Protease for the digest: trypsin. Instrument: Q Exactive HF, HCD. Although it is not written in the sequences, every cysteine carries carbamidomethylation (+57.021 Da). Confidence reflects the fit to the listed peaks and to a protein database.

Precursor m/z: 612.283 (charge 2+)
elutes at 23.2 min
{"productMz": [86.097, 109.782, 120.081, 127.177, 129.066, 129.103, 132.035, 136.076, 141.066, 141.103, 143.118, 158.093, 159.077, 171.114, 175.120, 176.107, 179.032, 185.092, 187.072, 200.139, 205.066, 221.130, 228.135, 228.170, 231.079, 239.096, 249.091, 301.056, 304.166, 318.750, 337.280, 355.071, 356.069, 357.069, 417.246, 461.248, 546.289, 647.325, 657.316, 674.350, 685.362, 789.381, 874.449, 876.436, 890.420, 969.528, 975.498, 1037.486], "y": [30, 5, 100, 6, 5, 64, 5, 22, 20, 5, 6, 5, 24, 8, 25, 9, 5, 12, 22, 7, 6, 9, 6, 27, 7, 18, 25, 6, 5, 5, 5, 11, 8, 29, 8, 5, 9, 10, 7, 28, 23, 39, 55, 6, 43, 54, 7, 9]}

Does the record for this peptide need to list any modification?
The answer is no.

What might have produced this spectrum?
{"GEFTDQELER": 0.99}

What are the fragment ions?
- 120.081: immonium F
- 890.420: y7+
- 789.381: y6+
- 86.097: immonium L/I
- 674.350: y5+
- 175.120: y1+
- 159.077: a2+
- 187.072: b2+
- 1037.486: y8+
- 546.289: y4+
- 417.246: y3+
- 657.316: y5-NH3+
- 304.166: y2+
- 158.093: y1-NH3+

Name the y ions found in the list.
y1, y2, y3, y4, y5, y6, y7 and y8.

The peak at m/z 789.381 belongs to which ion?
mz=789.381; ion=y6+; description=the last 6 residues (DQELER), charge 1+

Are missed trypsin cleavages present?
Missed cleavages: none.

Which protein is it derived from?
Alpha/beta hydrolase fold-3 domain-containing protein (SMACR_05060, A0A8S8ZWQ1), residues 187 to 196.